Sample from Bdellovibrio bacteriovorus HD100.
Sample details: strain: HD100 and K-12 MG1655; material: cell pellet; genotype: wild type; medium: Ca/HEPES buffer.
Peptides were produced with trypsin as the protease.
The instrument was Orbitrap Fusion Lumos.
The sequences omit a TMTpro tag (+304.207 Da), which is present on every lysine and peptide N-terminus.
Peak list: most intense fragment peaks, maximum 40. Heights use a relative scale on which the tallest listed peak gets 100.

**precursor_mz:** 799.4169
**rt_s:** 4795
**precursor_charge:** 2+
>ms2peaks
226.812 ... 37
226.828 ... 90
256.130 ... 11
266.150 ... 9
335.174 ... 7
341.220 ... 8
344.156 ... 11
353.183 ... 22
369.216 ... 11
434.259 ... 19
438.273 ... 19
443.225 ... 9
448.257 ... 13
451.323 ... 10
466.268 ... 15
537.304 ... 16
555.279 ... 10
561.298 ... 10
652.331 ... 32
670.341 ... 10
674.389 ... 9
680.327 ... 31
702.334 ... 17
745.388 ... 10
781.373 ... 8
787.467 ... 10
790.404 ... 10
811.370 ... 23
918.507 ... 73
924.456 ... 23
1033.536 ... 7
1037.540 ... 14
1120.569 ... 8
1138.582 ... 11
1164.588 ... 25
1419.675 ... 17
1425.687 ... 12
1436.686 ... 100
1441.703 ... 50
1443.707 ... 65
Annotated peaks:
mz,ion
561.298,y(5)
674.389,y(6) +L
787.467,y(7) +L
918.507,y(8) +M
1033.536,y(9) +D
1164.588,y(10) +M
434.259,b(1) +E
680.327,b(3) +MD
811.370,b(4) +M
924.456,b(5) +L
1037.540,b(6) +L
1138.582,b(7) +T
344.156,y(3)-NH3
443.225,y(4)-NH3
1120.569,b(7)-H2O
537.304,a(2)
652.331,a(3)
790.404,p-H2O(2+)
Possible sequences:
* EMDMLLTVGER, 99%
Mods: only the fixed ones
Molecular formula: C61[13C]7H117N15[15N]2O22S2
Backbone bonds with an ion: 7 of 10
Order not shown by the fragments: V8-R11